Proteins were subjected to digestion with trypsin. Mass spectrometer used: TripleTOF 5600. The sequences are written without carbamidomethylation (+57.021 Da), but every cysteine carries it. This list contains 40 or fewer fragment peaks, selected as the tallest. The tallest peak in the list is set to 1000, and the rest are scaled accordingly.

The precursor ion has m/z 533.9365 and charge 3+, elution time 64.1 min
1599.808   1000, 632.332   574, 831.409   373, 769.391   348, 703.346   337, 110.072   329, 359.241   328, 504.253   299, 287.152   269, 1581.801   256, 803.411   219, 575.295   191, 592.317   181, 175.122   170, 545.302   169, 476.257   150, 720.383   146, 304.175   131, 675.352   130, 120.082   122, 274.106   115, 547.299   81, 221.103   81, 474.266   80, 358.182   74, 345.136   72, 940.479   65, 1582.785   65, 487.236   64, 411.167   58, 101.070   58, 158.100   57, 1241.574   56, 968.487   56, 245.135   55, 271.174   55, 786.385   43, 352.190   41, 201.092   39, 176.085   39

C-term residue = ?
Arginine (R)

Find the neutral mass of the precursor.
A neutral mass of 1598.788 Da follows from (m/z − 1.00728) × 3.

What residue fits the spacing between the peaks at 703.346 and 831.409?
The gap comes to 128.063. The residue that fits is glutamine (Q), residue mass 128.059.

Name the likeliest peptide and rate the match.
FRAEAQQHSADAIR
Posterior probability: 0.99

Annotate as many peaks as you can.
immonium Q = 101.07 | immonium H = 110.07 | immonium F = 120.08 | y1 = 175.12 | y2-NH3 = 271.17 | b2-NH3 = 287.15 | b2 = 304.18 | b3-NH3 = 358.18 | y3 = 359.24 | y4 = 474.27 | a4 = 476.26 | b4-NH3 = 487.24 | b4 = 504.25 | y5 = 545.30 | a5 = 547.30 | b5 = 575.30 | y6 = 632.33 | a6 = 675.35 | b6 = 703.35 | y7 = 769.39 | a7 = 803.41 | b7 = 831.41 | b8 = 968.49 | b11 = 1241.57

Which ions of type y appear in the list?
y1, y3, y4, y5, y6 and y7.

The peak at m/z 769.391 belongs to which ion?
Assignment for m/z 769.391: y7, i.e. the last 7 residues (HSADAIR), charge 1+.

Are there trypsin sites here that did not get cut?
1 left uncut: after R2.

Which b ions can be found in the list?
b2, b4, b5, b6, b7, b8 and b11.